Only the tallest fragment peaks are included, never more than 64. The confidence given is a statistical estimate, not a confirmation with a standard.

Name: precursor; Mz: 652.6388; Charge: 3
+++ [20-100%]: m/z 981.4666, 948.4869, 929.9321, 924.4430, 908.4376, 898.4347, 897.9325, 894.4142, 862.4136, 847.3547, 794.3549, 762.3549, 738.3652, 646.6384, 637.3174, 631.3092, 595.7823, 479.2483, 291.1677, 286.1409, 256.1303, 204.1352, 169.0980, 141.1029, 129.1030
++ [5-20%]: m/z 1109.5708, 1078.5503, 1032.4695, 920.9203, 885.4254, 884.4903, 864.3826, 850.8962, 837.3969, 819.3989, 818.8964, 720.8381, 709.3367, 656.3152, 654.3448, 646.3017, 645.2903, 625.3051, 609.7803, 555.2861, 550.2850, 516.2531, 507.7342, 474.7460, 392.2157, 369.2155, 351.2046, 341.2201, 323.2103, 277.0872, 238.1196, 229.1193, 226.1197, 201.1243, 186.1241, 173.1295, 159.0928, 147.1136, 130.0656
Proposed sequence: PASIM[+15.9949]ESDKGWTSASTSGK
Estimated confidence: 99%
Modifications: oxidation on M5 | Molecular formula: C81H130N22O32S | Monoisotopic mass: 1954.8942 Da | Error: +0.2 ppm | Matched intensity: 83% | Backbone bonds with an ion: 17 of 18 | Species: Homo sapiens | Observed mass: 1954.895 Da | Residues the ladder does not order: S7-D8
Assignments: 147.1136 (y1); 204.1352 (y2); 291.1677 (y3); 392.2157 (y4); 479.2483 (y5); 550.2850 (y6); 637.3174 (y7); 738.3652 (y8); 924.4430 (y9); 981.4666 (y10); 1109.5708 (y11); 555.2861 (y11++); 656.3152 (y13++); 720.8381 (y14++); 794.3549 (y15++); 850.8962 (y16++); 894.4142 (y17++); 929.9321 (y18++); 169.0980 (b2); 256.1303 (b3); 369.2155 (b4); 516.2531 (b5); 645.2903 (b6); 847.3547 (b8); 1032.4695 (b10); 609.7803 (b11++); 129.1030 (y1-H2O); 186.1241 (y2-H2O); 762.3549 (y15-CH4SO++); 818.8964 (y16-CH4SO++); 862.4136 (y17-CH4SO++); 897.9325 (y18-CH4SO++); 920.9203 (y18-H2O++); 238.1196 (b3-H2O); 351.2046 (b4-H2O); 507.7342 (b10-H2O++); 141.1029 (a2); 341.2201 (a4); 631.3092 (parent-CH4SO+++); 646.6384 (parent-H2O+++); 173.1295 (int SI-CO); 201.1243 (int SI); 277.0872 (int M[+15.9949]E); 159.0928 (imm W); 819.3989 (y16-CH4SO++ M+1); 898.4347 (y18-CH4SO++ M+1)

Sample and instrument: Origin (species): Homo sapiens. The digest was prepared with trypsin. Spectra were acquired by HCD fragmentation.